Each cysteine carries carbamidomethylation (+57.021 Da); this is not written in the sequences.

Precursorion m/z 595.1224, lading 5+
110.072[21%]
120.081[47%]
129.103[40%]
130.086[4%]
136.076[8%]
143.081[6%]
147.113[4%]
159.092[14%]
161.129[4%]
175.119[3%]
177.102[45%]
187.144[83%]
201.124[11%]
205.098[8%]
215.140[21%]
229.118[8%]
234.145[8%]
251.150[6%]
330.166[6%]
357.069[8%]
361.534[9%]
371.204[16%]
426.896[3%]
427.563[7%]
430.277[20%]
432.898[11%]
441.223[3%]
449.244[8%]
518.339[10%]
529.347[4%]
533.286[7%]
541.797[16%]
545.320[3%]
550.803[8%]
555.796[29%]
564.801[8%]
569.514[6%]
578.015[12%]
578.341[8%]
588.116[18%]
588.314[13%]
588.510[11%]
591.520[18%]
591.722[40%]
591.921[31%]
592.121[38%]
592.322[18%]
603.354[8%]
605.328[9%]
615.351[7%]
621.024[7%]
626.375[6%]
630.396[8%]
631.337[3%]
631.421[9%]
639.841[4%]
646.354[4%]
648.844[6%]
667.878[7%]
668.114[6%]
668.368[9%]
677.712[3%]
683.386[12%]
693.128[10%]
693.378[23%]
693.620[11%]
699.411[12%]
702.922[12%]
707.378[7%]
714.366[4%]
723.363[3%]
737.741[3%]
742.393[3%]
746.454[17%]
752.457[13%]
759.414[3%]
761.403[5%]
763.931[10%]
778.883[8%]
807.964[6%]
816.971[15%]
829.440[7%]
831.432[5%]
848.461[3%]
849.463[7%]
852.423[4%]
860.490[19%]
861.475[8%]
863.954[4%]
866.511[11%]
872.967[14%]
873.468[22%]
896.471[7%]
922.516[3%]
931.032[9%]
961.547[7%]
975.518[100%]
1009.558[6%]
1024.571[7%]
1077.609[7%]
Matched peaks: 110.072 is Imm-H, 120.081 is Imm-F, 129.103 is y(1)-H2O, 130.086 is y(1)-NH3, 147.113 is y(1), 177.102 is y(3)-H2O^2, 234.145 is y(2), 371.204 is y(3), 555.796 is b(9)-H2O^2, 564.801 is b(9)^2, 591.520 is prec-H2O^5, 591.722 is prec-NH3^5, 591.921 is prec-NH3^5 isotope, 592.121 is prec-NH3^5 2nd isotope, 592.322 is prec-NH3^5 3rd isotope, 605.328 is b(10)-H2O^2, 648.844 is b(11)-H2O^2, 699.411 is y(11)^2, 714.366 is b(12)-H2O^2, 723.363 is b(12)^2, 742.393 is y(6)-NH3, 759.414 is y(6), 763.931 is y(12)^2, 778.883 is b(13)-H2O^2, 829.440 is y(13)^2, 852.423 is b(14)-H2O^2, 863.954 is y(14)-H2O^2, 872.967 is y(14)^2, 873.468 is y(14)^2 isotope, 896.471 is y(7), 922.516 is y(15)^2, 1009.558 is y(8)
Interpretation: ENKLHLQQHVSMEFLKLHQFLHSK (good)
Mods: none
Formula: C135H211N39O35S
Calculated mass: 2970.5651 Da
Explained intensity: 39%
Bonds covered: 11 of 23
Species: Homo sapiens
Residues the ladder does not order: E1-H9, F14-K16, Q19-L21

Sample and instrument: Organism(s): Homo sapiens. Enzyme: trypsin. The peptide ions were fragmented by HCD.